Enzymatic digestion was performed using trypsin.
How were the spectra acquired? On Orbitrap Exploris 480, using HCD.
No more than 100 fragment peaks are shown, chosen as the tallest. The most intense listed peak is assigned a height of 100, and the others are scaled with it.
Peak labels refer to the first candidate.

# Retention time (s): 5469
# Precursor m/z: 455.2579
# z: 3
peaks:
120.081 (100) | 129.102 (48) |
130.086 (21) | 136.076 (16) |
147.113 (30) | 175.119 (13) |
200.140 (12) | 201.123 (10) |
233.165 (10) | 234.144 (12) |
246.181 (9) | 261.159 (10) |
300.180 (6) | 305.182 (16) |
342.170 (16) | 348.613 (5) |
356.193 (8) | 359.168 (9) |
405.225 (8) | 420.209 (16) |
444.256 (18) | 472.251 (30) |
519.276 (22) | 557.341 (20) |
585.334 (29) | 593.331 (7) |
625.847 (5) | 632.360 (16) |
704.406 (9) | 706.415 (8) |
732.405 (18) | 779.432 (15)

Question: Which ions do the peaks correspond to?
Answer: 147.113 y1 +K; 234.144 y2 +S; 305.182 y3 +A; 420.209 y4 +D; 519.276 y5 +V; 632.360 y6 +L; 779.432 y7 +F; 359.168 b3 +RDS; 472.251 b4 +L; 585.334 b5 +I; 732.405 b6 +F; 129.102 y1-H2O; 130.086 y1-NH3; 444.256 a4; 557.341 a5; 704.406 a6; 201.123 internal SL; 233.165 internal IF-CO; 261.159 internal IF; 120.081 imm F

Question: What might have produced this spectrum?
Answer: RDSLIFLVDASK - 99%

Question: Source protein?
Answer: X-ray repair cross-complementing protein 6 (XRCC6, P12956), residues 35 to 46.